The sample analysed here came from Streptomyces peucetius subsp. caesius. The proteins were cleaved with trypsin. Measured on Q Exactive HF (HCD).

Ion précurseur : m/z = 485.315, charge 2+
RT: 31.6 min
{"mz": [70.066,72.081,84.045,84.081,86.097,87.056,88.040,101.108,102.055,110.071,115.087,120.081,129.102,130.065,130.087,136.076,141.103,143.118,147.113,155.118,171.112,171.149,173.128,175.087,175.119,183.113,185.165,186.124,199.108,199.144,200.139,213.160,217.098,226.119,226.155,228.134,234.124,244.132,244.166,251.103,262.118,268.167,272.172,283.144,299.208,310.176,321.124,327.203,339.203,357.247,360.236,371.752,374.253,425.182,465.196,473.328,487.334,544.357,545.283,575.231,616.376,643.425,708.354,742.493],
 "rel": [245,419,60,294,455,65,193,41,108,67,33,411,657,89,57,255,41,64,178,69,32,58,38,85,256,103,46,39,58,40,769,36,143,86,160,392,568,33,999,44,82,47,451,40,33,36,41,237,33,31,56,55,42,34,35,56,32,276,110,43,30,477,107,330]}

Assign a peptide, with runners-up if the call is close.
{"NLVVAIGKR": "near certain"}

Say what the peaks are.
y1 175.12; y3 360.24; y5 544.36; y6 643.43; y7 742.49; y7 2+ 371.75; b2 228.13; b3 327.20; b3-NH3 310.18; a1 87.06; a2 200.14; a3 299.21; Imm-V 72.08; Imm-K-NH3 84.08; Imm-L/I 86.10; Imm-K 101.11

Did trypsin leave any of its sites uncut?
1 (after K8).

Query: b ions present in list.
b2 and b3.

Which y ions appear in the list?
y1, y3, y5, y6 and y7.

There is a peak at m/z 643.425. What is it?
m/z 643.425 is y6: the last 6 residues (VAIGKR), charge 1+.